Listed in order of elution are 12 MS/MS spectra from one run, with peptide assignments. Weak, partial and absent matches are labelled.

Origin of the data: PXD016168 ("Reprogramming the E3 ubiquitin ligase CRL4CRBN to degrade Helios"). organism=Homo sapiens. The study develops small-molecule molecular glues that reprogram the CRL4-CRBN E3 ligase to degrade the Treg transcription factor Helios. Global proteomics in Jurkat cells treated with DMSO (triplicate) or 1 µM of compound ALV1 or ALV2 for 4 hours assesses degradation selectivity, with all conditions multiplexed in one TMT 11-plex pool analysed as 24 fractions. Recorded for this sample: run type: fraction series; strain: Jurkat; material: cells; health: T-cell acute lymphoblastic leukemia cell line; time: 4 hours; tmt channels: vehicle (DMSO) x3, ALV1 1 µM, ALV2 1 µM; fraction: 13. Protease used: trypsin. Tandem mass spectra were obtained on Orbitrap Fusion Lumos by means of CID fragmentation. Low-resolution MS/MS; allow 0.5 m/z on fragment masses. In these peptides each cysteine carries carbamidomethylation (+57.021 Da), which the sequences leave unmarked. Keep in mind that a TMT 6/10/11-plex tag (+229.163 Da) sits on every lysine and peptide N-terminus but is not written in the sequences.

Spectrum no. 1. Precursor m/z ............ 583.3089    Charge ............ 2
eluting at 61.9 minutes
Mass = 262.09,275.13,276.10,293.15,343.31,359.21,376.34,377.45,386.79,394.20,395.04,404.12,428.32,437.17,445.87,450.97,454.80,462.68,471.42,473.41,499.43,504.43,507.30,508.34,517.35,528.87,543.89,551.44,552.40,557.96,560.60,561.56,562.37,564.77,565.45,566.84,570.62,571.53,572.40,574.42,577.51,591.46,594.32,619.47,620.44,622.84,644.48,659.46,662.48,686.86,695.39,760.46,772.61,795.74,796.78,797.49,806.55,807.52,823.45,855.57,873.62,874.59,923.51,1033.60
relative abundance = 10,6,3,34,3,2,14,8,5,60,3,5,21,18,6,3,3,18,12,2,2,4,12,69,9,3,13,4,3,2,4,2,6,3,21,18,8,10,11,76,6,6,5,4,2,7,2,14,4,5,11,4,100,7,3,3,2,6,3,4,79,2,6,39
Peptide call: LQTSLTCN
Probability correct: 99%
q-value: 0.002; Neutral mass: 1164.603 Da
Assigned peaks: 293.15 is y2 +CN, 394.20 is y3 +T, 507.30 is y4 +L, 594.32 is y5 +S, 695.39 is y6 +T, 823.45 is y7 +Q, 343.31 is b1 +L, 471.42 is b2 +Q, 572.40 is b3 +T, 659.46 is b4 +S, 772.61 is b5 +L, 873.62 is b6 +T, 1033.60 is b7 +C, 275.13 is y2-H2O, 855.57 is b6-H2O, 574.42 is p-H2O++, 395.04 is y3 isotope, 874.59 is b6 isotope

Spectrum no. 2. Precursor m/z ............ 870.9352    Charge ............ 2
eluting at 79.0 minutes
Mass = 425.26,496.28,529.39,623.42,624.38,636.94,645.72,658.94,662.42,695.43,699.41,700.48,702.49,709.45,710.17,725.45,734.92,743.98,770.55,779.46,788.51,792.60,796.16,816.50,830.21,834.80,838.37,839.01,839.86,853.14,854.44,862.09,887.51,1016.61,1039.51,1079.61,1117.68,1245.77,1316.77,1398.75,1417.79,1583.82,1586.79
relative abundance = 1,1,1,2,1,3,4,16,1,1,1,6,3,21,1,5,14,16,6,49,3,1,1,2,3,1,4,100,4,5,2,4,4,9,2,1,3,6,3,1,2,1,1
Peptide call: VNSTANAETQATSAF
Probability correct: 90%
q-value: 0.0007; Neutral mass: 1739.856 Da
Assigned peaks: 496.28 is y5, 725.45 is y7 +TQ, 854.44 is y8 +E, 702.49 is b5, 816.50 is b6 +N, 887.51 is b7 +A, 1016.61 is b8 +E, 1117.68 is b9 +T, 1245.77 is b10 +Q, 1316.77 is b11 +A, 1417.79 is b12 +T, 788.51 is a6, 862.09 is p-H2O++

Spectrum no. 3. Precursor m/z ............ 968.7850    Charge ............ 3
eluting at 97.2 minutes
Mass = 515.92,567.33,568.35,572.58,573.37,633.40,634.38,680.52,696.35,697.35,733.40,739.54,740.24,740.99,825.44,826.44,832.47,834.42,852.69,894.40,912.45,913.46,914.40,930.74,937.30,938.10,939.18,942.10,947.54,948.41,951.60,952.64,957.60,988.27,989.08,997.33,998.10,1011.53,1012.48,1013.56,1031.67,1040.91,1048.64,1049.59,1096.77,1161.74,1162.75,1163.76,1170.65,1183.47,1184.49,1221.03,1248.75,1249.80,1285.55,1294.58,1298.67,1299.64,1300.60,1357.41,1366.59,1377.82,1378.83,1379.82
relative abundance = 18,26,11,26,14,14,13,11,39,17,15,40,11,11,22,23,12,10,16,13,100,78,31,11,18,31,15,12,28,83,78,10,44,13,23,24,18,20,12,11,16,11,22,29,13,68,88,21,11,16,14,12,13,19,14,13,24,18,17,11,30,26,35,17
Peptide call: FQGASNLTLSETQN(+0.98)GDVSEETM(+15.99)GSR
Probability correct: 85%
Other possibilities: FQGASN(+0.98)LTLSETQNGDVSEETM(+15.99)GSR 5%
Neutral mass: 2903.333 Da
Assigned peaks for the first candidate: 567.33 is y5, 696.35 is y6 +E, 825.44 is y7 +E, 912.45 is y8 +S, 1011.53 is y9 +V, 1183.47 is y11 +GD, 1298.67 is y12 +N(+0.98), 633.40 is b4, 834.42 is b6 +SN, 1048.64 is b8 +LT, 1161.74 is b9 +L, 1248.75 is b10 +S, 1377.82 is b11 +E, 740.24 is b12++ +T, 997.33 is b17++, 894.40 is y8-H2O, 852.69 is b14-H2O++, 947.54 is b7 or b16++, 1031.67 is b18-H2O++ or b8-NH3, 568.35 is y5 isotope, 697.35 is y6 isotope, 1012.48 is y9 isotope, 1184.49 is y11 isotope, 1299.64 is y12 isotope

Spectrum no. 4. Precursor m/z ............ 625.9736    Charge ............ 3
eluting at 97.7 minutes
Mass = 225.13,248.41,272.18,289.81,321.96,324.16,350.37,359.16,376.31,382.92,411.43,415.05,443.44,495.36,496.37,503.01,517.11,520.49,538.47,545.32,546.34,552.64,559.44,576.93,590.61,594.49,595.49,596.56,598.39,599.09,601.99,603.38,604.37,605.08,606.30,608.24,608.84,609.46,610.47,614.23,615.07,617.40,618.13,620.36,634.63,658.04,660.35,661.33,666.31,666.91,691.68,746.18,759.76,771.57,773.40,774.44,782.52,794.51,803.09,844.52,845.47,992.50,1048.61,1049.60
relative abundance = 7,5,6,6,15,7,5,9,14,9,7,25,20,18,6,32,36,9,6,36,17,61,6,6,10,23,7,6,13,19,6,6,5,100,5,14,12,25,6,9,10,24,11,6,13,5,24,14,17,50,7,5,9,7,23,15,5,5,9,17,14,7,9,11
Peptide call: AGHM(+15.99)GEGFALDWSPR
Probability correct: 99%
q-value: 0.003; Neutral mass: 1874.899 Da
Assigned peaks: 272.18 is y2 +PR, 359.16 is y3 +S, 545.32 is y4 +W, 660.35 is y5 +D, 773.40 is y6 +L, 844.52 is y7 +A, 1048.61 is y9 +GF, 618.13 is y11++ +GE, 495.36 is b3 +AGH, 248.41 is b3++, 350.37 is b5++ +M(+15.99)G, 443.44 is b7++ +EG, 517.11 is b8++ +F, 552.64 is b9++ +A, 666.31 is b11++ +LD, 803.09 is b13++ +WS, 608.84 is b10++ or y11-H2O++, 759.76 is y13++ or b12++, 546.34 is y4 isotope, 774.44 is y6 isotope

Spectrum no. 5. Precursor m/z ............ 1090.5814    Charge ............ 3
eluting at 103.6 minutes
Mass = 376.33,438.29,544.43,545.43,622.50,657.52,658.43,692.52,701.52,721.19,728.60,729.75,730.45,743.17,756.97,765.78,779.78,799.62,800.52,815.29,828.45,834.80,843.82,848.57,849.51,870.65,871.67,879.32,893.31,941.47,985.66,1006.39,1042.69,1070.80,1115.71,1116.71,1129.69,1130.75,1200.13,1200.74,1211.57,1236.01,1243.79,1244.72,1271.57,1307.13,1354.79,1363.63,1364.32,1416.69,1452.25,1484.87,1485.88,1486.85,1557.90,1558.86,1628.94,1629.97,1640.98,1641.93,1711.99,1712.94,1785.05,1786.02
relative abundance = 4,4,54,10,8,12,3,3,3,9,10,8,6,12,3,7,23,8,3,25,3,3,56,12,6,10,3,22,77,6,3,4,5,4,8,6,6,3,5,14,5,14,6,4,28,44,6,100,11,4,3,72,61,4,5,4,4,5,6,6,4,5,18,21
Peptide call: HAPSPEPAVQ(+0.98)GTGVAGVPEESGDAAAIPAK
Probability correct: 75%
Other possibilities: HAPSPEPAVQGTGVAGVPEESGDAAAIPAK with an M+1 precursor 15%
Neutral mass: 3268.722 Da
Assigned peaks for the first candidate: 376.33 is y1 +K, 544.43 is y3 +PA, 657.52 is y4 +I, 728.60 is y5 +A, 799.62 is y6 +A, 870.65 is y7 +A, 985.66 is y8 +D, 1042.69 is y9 +G, 1129.69 is y10 +S, 1484.87 is y13 +PEE, 743.17 is y13++, 1640.98 is y15 +GV, 1711.99 is y16 +A, 1211.57 is y24++, 1416.69 is y28++, 1452.25 is y29++ +A, 438.29 is b2 +HA, 622.50 is b4 +PS, 848.57 is b6 +PE, 1115.71 is b9 +PAV, 730.45 is b13++, 779.78 is b14++ +V, 1629.97 is b15 +A, 815.29 is b15++, 843.82 is b16++ +G, 893.31 is b17++ +V, 1200.74 is b23++, 1236.01 is b24++ +A, 1271.57 is b25++ +A, 1307.13 is b26++ +A, 1363.63 is b27++ +I, 701.52 is b5-H2O, 1354.79 is b27-H2O++, 545.43 is y3 isotope, 658.43 is y4 isotope, 800.52 is y6 isotope, 849.51 is b6 isotope, 871.67 is y7 isotope, 1116.71 is b9 isotope, 1130.75 is y10 isotope, 1485.88 is y13 isotope, 1641.93 is y15 isotope, 1712.94 is y16 isotope

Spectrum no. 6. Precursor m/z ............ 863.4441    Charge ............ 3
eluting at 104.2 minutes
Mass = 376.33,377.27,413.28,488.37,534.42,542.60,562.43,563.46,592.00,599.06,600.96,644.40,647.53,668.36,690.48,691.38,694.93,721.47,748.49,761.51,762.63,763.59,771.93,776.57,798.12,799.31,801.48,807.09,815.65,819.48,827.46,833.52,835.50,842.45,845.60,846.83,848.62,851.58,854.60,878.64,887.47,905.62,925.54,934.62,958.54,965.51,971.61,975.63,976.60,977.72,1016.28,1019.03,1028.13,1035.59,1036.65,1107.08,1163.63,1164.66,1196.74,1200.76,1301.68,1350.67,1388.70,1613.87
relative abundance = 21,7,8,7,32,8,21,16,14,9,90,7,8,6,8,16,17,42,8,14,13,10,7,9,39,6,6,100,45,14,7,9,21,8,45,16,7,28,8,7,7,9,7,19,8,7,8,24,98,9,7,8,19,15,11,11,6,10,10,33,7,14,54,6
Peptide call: SFGAEPSAPGGGGSPGACPALGTK
Probability correct: 90%
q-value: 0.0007; Neutral mass: 2587.310 Da
Assigned peaks: 376.33 is y1 +K, 534.42 is y3 +GT, 647.53 is y4 +L, 815.65 is y6 +PA, 975.63 is y7 +C, 488.37 is y7++, 1200.76 is y10 +PGA, 600.96 is y10++, 644.40 is y11++ +S, 807.09 is y16++, 842.45 is y17++ +A, 934.62 is y19++ +PS, 721.47 is b5, 905.62 is b7 +PS, 976.60 is b8 +A, 1301.68 is b13, 1388.70 is b14 +S, 694.93 is b14++, 771.93 is b16++ +PG, 1613.87 is b17 +A, 971.61 is b20++ +CPA, 1028.13 is b21++ +L, 1107.08 is b23++ +GT, 833.52 is y17-H2O++, 925.54 is y19-H2O++, 801.48 is b6-NH3, 878.64 is b18-H2O++, 1019.03 is b21-H2O++, 377.27 is y1 isotope, 977.72 is b8 isotope

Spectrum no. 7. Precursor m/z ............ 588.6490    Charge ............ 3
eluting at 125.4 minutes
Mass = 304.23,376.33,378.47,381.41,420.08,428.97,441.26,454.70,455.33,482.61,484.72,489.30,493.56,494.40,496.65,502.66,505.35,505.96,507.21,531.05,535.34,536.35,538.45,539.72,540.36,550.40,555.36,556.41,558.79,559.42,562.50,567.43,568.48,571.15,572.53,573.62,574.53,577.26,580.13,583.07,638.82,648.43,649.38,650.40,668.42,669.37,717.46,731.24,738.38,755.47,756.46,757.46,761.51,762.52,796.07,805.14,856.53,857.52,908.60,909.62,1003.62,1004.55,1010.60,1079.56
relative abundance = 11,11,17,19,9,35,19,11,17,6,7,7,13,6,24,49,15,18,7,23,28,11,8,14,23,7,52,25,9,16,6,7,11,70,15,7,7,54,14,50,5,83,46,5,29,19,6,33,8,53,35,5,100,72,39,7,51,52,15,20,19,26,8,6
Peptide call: SSMILFTSLNHER
Probability correct: 99%
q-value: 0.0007; Neutral mass: 1762.925 Da
Assigned peaks: 304.23 is y2 +ER, 441.26 is y3 +H, 555.36 is y4 +N, 668.42 is y5 +L, 755.47 is y6 +S, 378.47 is y6++, 856.53 is y7 +T, 428.97 is y7++, 1003.62 is y8 +F, 502.66 is y8++, 558.79 is y9++ +L, 535.34 is b3 +SSM, 648.43 is b4 +I, 761.51 is b5 +L, 381.41 is b5++, 908.60 is b6 +F, 505.35 is b7++ +T, 731.24 is b11++, 738.38 is y6-NH3, 376.33 is a2, 454.70 is b6++ or y11+++, 583.07 is p-H2O+++, 536.35 is b3 isotope, 556.41 is y4 isotope, 649.38 is b4 isotope

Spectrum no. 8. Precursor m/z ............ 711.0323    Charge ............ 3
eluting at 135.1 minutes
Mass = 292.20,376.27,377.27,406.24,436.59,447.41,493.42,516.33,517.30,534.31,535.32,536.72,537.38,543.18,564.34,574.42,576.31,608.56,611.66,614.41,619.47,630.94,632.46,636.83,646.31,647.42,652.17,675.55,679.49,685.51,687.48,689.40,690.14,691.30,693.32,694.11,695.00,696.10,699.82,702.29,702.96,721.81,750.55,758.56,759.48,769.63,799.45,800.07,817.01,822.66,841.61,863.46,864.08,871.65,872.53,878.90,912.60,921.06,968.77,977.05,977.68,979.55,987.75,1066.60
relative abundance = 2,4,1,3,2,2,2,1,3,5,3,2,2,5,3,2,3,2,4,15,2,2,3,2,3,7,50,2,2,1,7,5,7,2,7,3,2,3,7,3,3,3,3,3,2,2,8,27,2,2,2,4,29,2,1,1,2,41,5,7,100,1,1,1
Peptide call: DALTQINVHYGGVQNLC
Probability correct: 90%
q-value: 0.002; Neutral mass: 2130.075 Da
Assigned peaks: 292.20 is y2 +LC, 406.24 is y3 +N, 534.31 is y4 +Q, 687.48 is y12++, 758.56 is b5, 799.45 is b13++, 977.05 is b16++ +QNL, 517.30 is y4-NH3, 759.48 is b5 isotope

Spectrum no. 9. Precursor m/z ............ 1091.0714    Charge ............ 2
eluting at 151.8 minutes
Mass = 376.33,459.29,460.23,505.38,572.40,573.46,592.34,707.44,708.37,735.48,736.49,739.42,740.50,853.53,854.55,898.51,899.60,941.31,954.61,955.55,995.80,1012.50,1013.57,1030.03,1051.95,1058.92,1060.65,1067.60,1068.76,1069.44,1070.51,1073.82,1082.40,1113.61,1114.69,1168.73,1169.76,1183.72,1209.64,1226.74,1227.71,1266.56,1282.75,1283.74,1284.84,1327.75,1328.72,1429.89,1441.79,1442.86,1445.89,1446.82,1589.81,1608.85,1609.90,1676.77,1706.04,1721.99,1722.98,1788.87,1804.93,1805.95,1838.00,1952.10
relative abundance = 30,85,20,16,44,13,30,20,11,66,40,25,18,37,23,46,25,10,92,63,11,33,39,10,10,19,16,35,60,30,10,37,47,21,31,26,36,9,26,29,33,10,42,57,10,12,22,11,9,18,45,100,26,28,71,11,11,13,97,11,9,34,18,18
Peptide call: NDLYYNTITNFSEK with an M+1 precursor
Probability correct: 85%
Other possibilities: NDLYYN(+0.98)TITNFSEK 5%; NDLYYNTITN(+0.98)FSEK 5%
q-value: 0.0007; Neutral mass: 2180.128 Da (M+1 peak)
Assigned peaks for the first candidate: 376.33 is y1 +K, 505.38 is y2 +E, 592.34 is y3 +S, 739.42 is y4 +F, 853.53 is y5 +N, 954.61 is y6 +T, 1067.60 is y7 +I, 1168.73 is y8 +T, 1282.75 is y9 +N, 1445.89 is y10 +Y, 1608.85 is y11 +Y, 1721.99 is y12 +L, 459.29 is b2 +ND, 572.40 is b3 +L, 735.48 is b4 +Y, 898.51 is b5 +Y, 1012.50 is b6 +N, 1113.61 is b7 +T, 1226.74 is b8 +I, 1327.75 is b9 +T, 1441.79 is b10 +N, 1804.93 is b13 +FSE, 1209.64 is b8-NH3, 707.44 is a4, 460.23 is b2 isotope, 573.46 is b3 isotope, 736.49 is b4 isotope, 854.55 is y5 isotope, 899.60 is b5 isotope, 955.55 is y6 isotope

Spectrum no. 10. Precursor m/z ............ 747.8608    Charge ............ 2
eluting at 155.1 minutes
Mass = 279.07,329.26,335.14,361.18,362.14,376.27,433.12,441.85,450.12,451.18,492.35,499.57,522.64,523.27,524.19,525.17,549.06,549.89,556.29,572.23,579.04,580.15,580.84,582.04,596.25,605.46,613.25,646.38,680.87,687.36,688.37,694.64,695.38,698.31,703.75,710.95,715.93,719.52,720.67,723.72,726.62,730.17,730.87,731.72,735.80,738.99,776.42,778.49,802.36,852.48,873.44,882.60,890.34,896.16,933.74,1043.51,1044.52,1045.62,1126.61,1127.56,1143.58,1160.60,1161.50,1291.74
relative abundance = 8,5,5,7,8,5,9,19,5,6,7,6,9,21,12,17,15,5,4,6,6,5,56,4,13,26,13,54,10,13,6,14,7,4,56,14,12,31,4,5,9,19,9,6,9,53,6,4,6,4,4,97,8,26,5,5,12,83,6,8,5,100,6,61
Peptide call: VYINYYDMNA
Probability correct: 99%
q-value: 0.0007; Neutral mass: 1493.707 Da
Assigned peaks: 335.14 is y3 +MNA, 450.12 is y4 +D, 613.25 is y5 +Y, 776.42 is y6 +Y, 890.34 is y7 +N, 329.26 is b1 +V, 492.35 is b2 +Y, 605.46 is b3 +I, 719.52 is b4 +N, 882.60 is b5 +Y, 1045.62 is b6 +Y, 1160.60 is b7 +D, 1291.74 is b8 +M, 433.12 is y4-NH3, 596.25 is y5-NH3, 873.44 is y7-NH3, 1143.58 is b7-NH3, 738.99 is p-H2O++, 720.67 is b4 isotope, 1161.50 is b7 isotope

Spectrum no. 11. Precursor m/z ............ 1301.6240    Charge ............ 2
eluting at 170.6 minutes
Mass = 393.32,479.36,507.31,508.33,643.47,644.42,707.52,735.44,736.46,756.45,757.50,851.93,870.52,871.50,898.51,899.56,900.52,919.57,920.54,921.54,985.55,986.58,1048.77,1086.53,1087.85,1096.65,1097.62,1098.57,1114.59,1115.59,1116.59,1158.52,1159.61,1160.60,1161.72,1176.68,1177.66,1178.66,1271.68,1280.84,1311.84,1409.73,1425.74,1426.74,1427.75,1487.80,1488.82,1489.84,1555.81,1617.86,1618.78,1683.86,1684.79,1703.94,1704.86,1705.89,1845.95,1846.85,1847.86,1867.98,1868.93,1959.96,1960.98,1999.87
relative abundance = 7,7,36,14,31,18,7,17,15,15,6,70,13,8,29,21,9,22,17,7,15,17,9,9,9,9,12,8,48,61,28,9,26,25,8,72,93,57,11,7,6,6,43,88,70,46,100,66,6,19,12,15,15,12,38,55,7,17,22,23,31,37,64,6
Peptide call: YNPMYSEPVDQ(+0.98)EYLPEELR
Probability correct: 85%
Neutral mass: 2601.233 Da
Assigned peaks: 643.47 is y5, 756.45 is y6 +L, 919.57 is y7 +Y, 1177.66 is y9 +Q(+0.98)E, 1488.82 is y12 +PVD, 1617.86 is y13 +E, 1704.86 is y14 +S, 1867.98 is y15 +Y, 393.32 is b1 +Y, 507.31 is b2 +N, 735.44 is b4 +PM, 898.51 is b5 +Y, 985.55 is b6 +S, 1114.59 is b7 +E, 1425.74 is b10 +PVD, 1683.86 is b12 +Q(+0.98)E, 1846.85 is b13 +Y, 1959.96 is b14 +L, 1159.61 is y9-H2O, 1097.62 is b7-NH3, 479.36 is a2, 707.52 is a4, 870.52 is a5, 1086.53 is a7, 1048.77 is y17++ or y8, 1096.65 is b7-H2O or y18-H2O++, 508.33 is b2 isotope, 757.50 is y6 isotope, 899.56 is b5 isotope, 1098.57 is b7-NH3 isotope, 1178.66 is y9 isotope, 1489.84 is y12 isotope, 1618.78 is y13 isotope, 1684.79 is b12 isotope, 1847.86 is b13 isotope, 1868.93 is y15 isotope

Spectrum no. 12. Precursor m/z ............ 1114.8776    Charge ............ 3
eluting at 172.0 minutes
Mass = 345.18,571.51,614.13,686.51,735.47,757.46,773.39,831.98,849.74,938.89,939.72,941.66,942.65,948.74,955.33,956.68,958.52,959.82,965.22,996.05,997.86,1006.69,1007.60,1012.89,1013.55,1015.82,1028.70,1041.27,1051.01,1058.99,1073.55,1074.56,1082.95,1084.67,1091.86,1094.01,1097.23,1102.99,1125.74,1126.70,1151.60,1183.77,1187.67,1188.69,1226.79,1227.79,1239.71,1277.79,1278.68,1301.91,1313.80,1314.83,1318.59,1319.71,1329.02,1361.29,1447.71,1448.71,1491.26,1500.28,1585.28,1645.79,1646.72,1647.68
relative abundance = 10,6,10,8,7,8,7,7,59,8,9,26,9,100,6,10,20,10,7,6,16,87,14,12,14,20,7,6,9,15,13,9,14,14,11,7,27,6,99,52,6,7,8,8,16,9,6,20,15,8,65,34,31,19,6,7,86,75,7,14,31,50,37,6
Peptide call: DPSSNDIN(+0.98)GGMEPTPSTVSTPSPSADLLGLR
Probability correct: 90%
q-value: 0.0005; Neutral mass: 3341.611 Da
Assigned peaks: 571.51 is y5, 686.51 is y6 +D, 941.66 is y9 +PSA, 1028.70 is y10 +S, 1125.74 is y11 +P, 1226.79 is y12 +T, 614.13 is y12++, 1313.80 is y13 +S, 849.74 is y17++, 948.74 is y19++ +PT, 1012.89 is y20++ +E, 958.52 is b7, 1073.55 is b8 +N(+0.98), 1187.67 is b10 +GG, 1318.59 is b11 +M, 1447.71 is b12 +E, 1645.79 is b14 +PT, 1015.82 is b18++, 1058.99 is b19++ +S, 939.72 is y19-H2O++, 1006.69 is b18-H2O++, 345.18 is b1 or y3, 942.65 is y9 isotope, 1074.56 is b8 isotope, 1126.70 is y11 isotope, 1227.79 is y12 isotope, 1314.83 is y13 isotope, 1319.71 is b11 isotope, 1448.71 is b12 isotope, 1646.72 is b14 isotope